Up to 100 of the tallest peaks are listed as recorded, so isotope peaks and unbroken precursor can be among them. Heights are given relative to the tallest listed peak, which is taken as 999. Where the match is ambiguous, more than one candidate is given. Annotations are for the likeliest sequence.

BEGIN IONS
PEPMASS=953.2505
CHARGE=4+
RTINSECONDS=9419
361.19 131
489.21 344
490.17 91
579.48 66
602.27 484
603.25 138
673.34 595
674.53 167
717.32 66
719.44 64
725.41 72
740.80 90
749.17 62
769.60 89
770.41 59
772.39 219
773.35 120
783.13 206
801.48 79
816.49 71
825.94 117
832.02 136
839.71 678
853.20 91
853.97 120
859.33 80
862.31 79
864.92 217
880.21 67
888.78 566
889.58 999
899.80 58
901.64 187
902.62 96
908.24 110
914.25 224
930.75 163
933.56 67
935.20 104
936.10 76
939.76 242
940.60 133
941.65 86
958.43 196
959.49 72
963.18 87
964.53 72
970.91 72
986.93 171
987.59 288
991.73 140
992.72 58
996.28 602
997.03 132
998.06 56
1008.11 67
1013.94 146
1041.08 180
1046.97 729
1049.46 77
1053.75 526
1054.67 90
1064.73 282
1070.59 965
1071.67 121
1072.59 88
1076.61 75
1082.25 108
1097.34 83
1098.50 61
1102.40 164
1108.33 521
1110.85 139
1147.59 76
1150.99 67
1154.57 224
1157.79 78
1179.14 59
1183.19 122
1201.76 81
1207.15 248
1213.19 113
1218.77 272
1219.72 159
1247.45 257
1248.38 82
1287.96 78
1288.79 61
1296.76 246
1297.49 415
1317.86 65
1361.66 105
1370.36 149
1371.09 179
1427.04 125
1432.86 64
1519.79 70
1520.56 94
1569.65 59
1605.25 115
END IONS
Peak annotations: 361.19 [y_3 +DAR], 489.21 [y_4 +Q], 602.27 [y_5 +I], 673.34 [y_6 +A], 772.39 [y_7 +V], 958.43 [y_9 +GE], 1218.77 [y_11 +FL], 853.20 [y_17++], 725.41 [b_12++], 783.13 [b_13++ +D], 839.71 [b_14++ +I], 888.78 [b_15++ +V], 939.76 [b_16++ +T], 996.28 [b_17++ +L], 1053.75 [b_18++ +D], 1082.25 [b_19++ +G], 1110.85 [b_20++ +G], 1154.57 [b_21++ +S], 1247.45 [b_23++ +GE], 1296.76 [b_24++ +V], 1370.36 [b_25++ +F], 1427.04 [b_26++ +L], 1519.79 [b_28++ +GE], 490.17 [y_4 M+1], 603.25 [y_5 M+1], 674.53 [y_6 M+1], 773.35 [y_7 M+1], 959.49 [y_9 M+1], 1219.72 [y_11 M+1]
First choice: [+229.1629]-ITLPDGTHLGNTDIVTLDGGSGEVFLGEVAIQDAR - confident
PTMs: a TMT 6/10/11-plex tag on the N-terminus
Chemical formula: C163[13C]4H270N43[15N]O57
Calculated mass: 3808.9686 Da
Precursor error: +1.1 ppm
Source protein: Pyruvate, phosphate dikinase (PPDK, A0SNX6)
Position in protein: 477-511
Precursor neutral mass: 3808.973 Da
Order not fixed by the main ion series: I1-T12, G22-E23, G27-E28, D33-R35

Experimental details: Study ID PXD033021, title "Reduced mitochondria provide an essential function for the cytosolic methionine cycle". The origin of the sample is Paratrimastix pyriformis. Sample conditions: material: cells; tmt channels: differential centrifugation subcellular fractions (LOPIT). Enzyme: trypsin. Spectra were recorded on Orbitrap Fusion using CID fragmentation. The fragment scans are low resolution (about ±0.5 m/z).